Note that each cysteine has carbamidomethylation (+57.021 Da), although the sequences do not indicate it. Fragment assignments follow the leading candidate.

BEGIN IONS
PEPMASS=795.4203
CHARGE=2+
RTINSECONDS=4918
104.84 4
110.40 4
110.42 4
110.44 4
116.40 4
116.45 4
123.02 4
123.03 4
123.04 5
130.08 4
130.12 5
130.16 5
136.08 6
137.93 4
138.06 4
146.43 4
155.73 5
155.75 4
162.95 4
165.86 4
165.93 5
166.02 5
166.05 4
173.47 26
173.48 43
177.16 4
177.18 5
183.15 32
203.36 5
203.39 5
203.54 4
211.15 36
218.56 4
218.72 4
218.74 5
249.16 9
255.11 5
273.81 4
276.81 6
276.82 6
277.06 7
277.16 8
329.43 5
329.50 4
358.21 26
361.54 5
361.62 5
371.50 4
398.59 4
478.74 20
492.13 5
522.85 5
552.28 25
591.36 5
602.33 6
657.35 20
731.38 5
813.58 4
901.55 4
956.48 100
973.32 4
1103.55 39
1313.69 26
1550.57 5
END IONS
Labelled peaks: y5 = 602.33 | y8 +PQE = 956.48 | y8 2+ = 478.74 | y9 +F = 1103.55 | y9 2+ = 552.28 | y11 +PI = 1313.69 | y11 2+ = 657.35 | b2 +YL = 277.16 | a2 = 249.16 | internal LP-CO = 183.15 | internal LP = 211.15 | internal PIF = 358.21 | Imm-Y = 136.08
Peptide call: YLPIFPQEAELNR
Certainty: 90%
Formula: C74H112N18O21
Mass error: +0.7 ppm
Intensity explained: 54%
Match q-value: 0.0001
Source protein: Menaquinone reductase, integral membrane subunit (qrcD, Q72E86)
Residues: 406-418
Protein's organism: Nitratidesulfovibrio vulgaris
Precursor neutral mass: 1588.826 Da
Order taken from the database: Y1-L2, P3-I4, P6-E8, A9-R13

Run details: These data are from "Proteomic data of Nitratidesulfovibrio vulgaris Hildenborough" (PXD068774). organism=Nitratidesulfovibrio vulgaris str. Hildenborough. Cell pellets freeze-thaw lysed, deoxycholate, DTT/IAA, in-solution trypsin digestion, BSA spike, C18 ziptip desalting; nanoLC C18 120-min gradient, Orbitrap Fusion positive mode, CID MS2 in ion trap, label-free. The sample was digested using trypsin. Data were collected with HCD fragmentation on Orbitrap Fusion.